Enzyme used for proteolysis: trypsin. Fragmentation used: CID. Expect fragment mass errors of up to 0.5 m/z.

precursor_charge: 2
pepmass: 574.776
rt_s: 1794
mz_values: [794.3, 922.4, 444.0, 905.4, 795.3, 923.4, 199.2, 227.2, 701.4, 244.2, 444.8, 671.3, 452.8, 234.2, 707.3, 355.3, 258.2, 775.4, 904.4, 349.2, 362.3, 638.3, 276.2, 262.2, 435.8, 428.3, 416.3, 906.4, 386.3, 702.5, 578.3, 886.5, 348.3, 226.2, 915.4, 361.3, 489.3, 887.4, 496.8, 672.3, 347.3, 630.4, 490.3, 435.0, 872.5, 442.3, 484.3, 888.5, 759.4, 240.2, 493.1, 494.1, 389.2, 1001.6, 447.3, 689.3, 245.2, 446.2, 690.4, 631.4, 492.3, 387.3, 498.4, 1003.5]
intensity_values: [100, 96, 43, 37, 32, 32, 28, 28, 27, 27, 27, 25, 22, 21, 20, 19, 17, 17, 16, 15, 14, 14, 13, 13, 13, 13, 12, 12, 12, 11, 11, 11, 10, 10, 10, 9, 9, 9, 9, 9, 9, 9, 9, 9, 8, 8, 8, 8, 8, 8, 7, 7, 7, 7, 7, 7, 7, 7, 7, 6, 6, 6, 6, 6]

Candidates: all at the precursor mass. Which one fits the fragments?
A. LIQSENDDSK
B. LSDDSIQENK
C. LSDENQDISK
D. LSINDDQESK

Best fit: A

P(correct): 0.99
Annotation:
ion	m/z
y2	234.2
y3	349.2
y5	578.3
y6	707.3
y7	794.3
y8	922.4
b2	227.2
b3	355.3
b4	442.3
b8	915.4
y4-H2O	446.2
y4-NH3	447.3
y6-H2O	689.3
y8-H2O	904.4
y8-NH3	905.4
a2	199.2
y7 M+1	795.3
y8-NH3 M+1	906.4
y8 M+1	923.4